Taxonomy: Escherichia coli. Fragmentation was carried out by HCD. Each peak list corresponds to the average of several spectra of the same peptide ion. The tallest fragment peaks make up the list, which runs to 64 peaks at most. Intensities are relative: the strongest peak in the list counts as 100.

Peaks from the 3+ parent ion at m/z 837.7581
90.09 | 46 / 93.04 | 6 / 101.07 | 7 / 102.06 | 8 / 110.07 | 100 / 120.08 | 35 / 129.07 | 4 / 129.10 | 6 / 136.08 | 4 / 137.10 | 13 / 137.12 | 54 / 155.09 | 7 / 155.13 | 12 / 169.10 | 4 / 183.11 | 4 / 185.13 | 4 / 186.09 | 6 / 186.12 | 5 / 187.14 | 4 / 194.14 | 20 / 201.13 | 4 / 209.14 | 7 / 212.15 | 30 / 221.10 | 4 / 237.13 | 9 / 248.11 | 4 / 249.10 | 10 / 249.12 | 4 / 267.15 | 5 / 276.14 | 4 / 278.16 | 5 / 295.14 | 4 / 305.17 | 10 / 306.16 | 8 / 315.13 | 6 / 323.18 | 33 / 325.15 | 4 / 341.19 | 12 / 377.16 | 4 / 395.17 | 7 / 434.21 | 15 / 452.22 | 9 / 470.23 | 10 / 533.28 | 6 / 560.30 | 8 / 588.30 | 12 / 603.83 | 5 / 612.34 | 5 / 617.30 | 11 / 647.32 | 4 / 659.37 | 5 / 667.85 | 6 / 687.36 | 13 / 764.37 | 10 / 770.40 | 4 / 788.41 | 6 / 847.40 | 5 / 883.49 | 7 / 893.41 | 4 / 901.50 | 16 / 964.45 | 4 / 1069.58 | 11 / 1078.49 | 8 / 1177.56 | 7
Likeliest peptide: GK[Label:13C(6)15N(2)]EQHVTIPAHQVNAEFFEEGK[Label:13C(6)15N(2)]
Probability: 99%
PTMs: a heavy SILAC label on K2 and a heavy SILAC label on K22
Explained intensity: 80%
Backbone bonds with an ion: 18 of 21
Protein's organism: Escherichia coli
Residues whose order the peaks leave open: G1-K2, Q4-H5, P9-A10
Peak annotations: immonium Q = 101.07, immonium E = 102.06, immonium H = 110.07, immonium F = 120.08, y1-H2O = 137.12, y1 = 155.13, int PA = 169.10, int VT-H2O = 183.11, int NA = 186.09, b2 = 194.14, int VT = 201.13, int HV-CO = 209.14, y2 = 212.15, int HV = 237.13, int FF-CO = 267.15, int FF = 295.14, b3-H2O = 305.17, b3-NH3 = 306.16, int NAE = 315.13, b3 = 323.18, y3 = 341.19, int EQH-H2O = 377.16, int EQH = 395.17, b4-NH3 = 434.21, y4-H2O = 452.22, y4 = 470.23, int PAHQV = 533.28, a5 = 560.30, b5 = 588.30, b11++ = 603.83, y5 = 617.30, int PAHQVN = 647.32, a6 = 659.37, b12++ = 667.85, b6 = 687.36, y6 = 764.37, b7-H2O = 770.40, b7 = 788.41, b8-H2O = 883.49, y7 = 893.41, b8 = 901.50, y8 = 964.45, b10 = 1069.58, y9 = 1078.49, y10 = 1177.56